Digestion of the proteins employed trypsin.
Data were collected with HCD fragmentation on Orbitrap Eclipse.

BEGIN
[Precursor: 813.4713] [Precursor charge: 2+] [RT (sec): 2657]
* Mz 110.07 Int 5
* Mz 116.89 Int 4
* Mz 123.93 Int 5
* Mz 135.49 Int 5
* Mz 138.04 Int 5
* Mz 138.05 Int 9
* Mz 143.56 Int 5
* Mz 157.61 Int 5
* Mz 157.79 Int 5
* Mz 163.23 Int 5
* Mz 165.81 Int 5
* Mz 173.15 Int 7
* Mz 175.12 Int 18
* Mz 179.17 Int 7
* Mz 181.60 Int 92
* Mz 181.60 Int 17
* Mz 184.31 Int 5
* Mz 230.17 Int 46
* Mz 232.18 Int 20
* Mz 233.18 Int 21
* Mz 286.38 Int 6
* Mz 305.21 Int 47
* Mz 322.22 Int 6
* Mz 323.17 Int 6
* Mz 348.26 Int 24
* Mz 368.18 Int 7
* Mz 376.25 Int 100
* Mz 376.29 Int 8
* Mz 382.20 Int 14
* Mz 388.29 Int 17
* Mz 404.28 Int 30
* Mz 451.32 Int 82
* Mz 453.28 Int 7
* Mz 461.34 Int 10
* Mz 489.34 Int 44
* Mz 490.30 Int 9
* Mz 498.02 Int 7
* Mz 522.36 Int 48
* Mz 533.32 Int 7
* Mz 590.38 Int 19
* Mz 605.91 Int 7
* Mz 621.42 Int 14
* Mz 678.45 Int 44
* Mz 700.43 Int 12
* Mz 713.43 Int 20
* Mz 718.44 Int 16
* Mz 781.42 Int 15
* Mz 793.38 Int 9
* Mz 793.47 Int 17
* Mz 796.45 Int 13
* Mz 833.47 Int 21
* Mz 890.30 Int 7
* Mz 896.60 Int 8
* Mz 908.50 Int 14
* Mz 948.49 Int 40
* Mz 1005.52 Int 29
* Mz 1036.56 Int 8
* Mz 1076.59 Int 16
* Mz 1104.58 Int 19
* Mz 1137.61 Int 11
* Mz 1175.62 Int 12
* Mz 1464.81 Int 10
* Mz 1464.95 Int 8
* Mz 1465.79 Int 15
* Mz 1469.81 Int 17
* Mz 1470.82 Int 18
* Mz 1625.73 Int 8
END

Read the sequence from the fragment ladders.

The precursor at m/z 813.4713, charge 2+, has a neutral mass of 1624.928 Da.

y ions: C-terminus first, starting mass water plus a proton (19.018):
y1 451.32: +432.30 = K(+304.21)
y2 522.36: +71.04 = A
y3 621.42: +99.06 = V
y4 678.45: +57.03 = G
y5 793.47: +115.02 = D
y6 908.50: +115.03 = D
y7 1036.56: +128.06 = Q
y8 1137.61: +101.05 = T
Gap between the last y ion and the whole peptide (MH+): 488.33 = possibly A + L/I, after taking off the terminal +304.21

For the b series, read from the N-terminus and start from a proton (1.007):
b1 376.25: +375.24 = A with the terminal +304.21
b2 489.34: +113.09 = L/I
b3 590.38: +101.04 = T
b4 718.44: +128.06 = Q
b5 833.47: +115.03 = D
b6 948.49: +115.02 = D
b7 1005.52: +57.03 = G
b8 1104.58: +99.06 = V
b9 1175.62: +71.04 = A
Subtracting water and the last b ion from MH+: 432.30 = K(+304.21)

Peptide match [+304.2071]-ALTQDDGVAK[+304.2071]; calc. mass 1624.928 Da. These steps cannot tell L from I.

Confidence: 99%
Ions assigned: y1+ (451.32), y2+ (522.36), y3+ (621.42), y4+ (678.45), y5+ (793.47), y6+ (908.50), y7+ (1036.56), y8+ (1137.61), b1+ (376.25), b2+ (489.34), b3+ (590.38), b4+ (718.44), b5+ (833.47), b6+ (948.49), b7+ (1005.52), b8+ (1104.58), b9+ (1175.62), b4-H2O+ (700.43), a1+ (348.26), a2+ (461.34), a8+ (1076.59), tag ion (305.21)